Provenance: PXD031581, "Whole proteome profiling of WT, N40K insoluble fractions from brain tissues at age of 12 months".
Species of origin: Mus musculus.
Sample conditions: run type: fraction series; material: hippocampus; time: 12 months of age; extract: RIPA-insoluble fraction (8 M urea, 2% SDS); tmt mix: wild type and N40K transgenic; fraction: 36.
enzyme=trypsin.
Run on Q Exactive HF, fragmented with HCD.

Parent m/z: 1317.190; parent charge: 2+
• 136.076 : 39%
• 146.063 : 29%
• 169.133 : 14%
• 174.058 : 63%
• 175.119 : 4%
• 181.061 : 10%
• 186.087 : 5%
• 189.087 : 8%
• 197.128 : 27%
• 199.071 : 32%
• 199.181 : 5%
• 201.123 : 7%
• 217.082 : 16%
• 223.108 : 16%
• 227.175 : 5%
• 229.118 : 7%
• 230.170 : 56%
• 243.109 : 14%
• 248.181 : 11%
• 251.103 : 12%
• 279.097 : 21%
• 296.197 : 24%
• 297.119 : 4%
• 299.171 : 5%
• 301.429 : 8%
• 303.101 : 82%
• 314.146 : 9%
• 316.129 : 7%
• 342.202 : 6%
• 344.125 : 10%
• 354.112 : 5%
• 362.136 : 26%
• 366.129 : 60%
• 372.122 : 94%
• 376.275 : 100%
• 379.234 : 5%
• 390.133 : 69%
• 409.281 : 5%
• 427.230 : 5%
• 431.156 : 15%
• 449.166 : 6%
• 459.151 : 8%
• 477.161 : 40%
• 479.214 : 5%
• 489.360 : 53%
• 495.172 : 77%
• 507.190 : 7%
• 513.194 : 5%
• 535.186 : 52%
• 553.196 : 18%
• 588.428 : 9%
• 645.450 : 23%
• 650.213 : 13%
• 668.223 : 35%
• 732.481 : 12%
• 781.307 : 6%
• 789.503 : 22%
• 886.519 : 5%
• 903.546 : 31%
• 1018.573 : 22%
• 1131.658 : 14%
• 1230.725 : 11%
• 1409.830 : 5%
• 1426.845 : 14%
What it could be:
- (ac)-MESYDIIANQPVVIDNGSGVIK(tmt) 0.99
Chemical formula: C113[13C]4H190N27[15N]O38S; Monoisotopic mass: 2632.3621 Da; Matched intensity: 90%; Cleavages seen: 17 of 21; Protein match: Beta-centractin (Actr1b, Q8R5C5); Position in protein: 1-22; Measured neutral mass: 2632.365 Da; Residues the ladder does not order: I7-Q10, P11-V12
Peak identities: 136.076 is imm Y, 146.063 is a1, 169.133 is PV-CO internal, 174.058 is b1, 186.087 is AN internal, 189.087 is ES-CO internal, 197.128 is PV internal, 199.071 is ES-H2O internal, 199.181 is II-CO internal, 201.123 is DI-CO internal, 217.082 is ES internal, 223.108 is SY-CO internal, 227.175 is II internal, 229.118 is DI internal, 230.170 is cleaved tag, 243.109 is NQ internal, 251.103 is SY internal, 279.097 is YD internal, 296.197 is PVV internal, 299.171 is IAN internal, 303.101 is b2, 314.146 is ANQ internal, 342.202 is DII internal, 362.136 is a3, 366.129 is SYD internal, 372.122 is b3-H2O, 376.275 is y1, 390.133 is b3, 409.281 is PVVI internal, 427.230 is IANQ internal, 479.214 is SYDI internal, 489.360 is y2, 495.172 is ESYD internal, 535.186 is b4-H2O, 553.196 is b4, 588.428 is y3, 645.450 is y4, 650.213 is b5-H2O, 668.223 is b5, 732.481 is y5, 781.307 is b6, 789.503 is y6, 886.519 is y7-NH3, 903.546 is y7, 1018.573 is y8, 1131.658 is y9, 1230.725 is y10, 1409.830 is y12-NH3, 1426.845 is y12